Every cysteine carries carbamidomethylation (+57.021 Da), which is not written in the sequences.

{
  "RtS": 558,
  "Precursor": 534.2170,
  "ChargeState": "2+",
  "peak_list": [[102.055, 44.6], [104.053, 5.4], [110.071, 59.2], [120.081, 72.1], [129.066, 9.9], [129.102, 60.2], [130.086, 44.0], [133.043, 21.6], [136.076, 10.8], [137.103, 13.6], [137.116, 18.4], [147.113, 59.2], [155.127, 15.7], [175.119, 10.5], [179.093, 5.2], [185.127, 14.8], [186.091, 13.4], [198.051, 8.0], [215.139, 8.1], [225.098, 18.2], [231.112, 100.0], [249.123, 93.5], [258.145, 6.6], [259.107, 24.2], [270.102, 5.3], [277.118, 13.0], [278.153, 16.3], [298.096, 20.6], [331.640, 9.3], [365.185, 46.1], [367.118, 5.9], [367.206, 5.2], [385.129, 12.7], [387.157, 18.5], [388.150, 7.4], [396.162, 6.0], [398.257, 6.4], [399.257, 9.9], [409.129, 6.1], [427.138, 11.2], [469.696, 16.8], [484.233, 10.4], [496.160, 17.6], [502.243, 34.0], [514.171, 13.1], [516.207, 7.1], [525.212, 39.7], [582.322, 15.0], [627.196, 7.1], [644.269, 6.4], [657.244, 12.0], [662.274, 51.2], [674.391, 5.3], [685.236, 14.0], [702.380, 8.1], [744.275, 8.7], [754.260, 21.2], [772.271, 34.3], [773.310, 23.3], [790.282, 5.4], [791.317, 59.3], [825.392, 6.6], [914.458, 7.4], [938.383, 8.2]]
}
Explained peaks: a1 (102.055); immonium M (104.053); immonium H (110.071); immonium F (120.081); y1-H2O (129.102); y1-NH3 (130.086); immonium C(cam) (133.043); y1 (147.113); internal HS (225.098); a2 (249.123); b2-H2O (259.107); internal CH-CO (270.102); b2 (277.118); y2 (278.153); internal CH (298.096); y5^2 (331.640); y3 (365.185); internal CHS-H2O (367.118); internal CHS (385.129); y6-H2O^2 (387.157); b3-H2O (388.150); y6^2 (396.162); internal ECH-H2O (409.129); internal ECH (427.138); y7^2 (469.696); y4-H2O (484.233); y4 (502.243); internal ECHS (514.171); precursor-H2O^2 (525.212); y5-H2O (644.269); y5 (662.274); b5-H2O (685.236); b6-H2O (772.271); y6-H2O (773.310); b6 (790.282); y6 (791.317); y7 (938.383)
Sequence: EFECHSMK (0.99)
Modified residues: only the fixed ones | Chemical formula: C44H66N12O15S2 | Monoisotopic mass: 1066.4212 Da | Intensity explained: 73% | Bonds covered: 7 of 7 | Protein: Thyroid receptor-interacting protein 11 (TRIP11, Q15643) | Position in protein: 1497-1504 | Protein's organism: Homo sapiens | Order taken from the database: none

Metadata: organism=Homo sapiens. Sample conditions: strain: HEK293; material: cells; extract: total proteome; method: SILAC labelling; fraction: 07. Protease: trypsin. Fragmentation by HCD.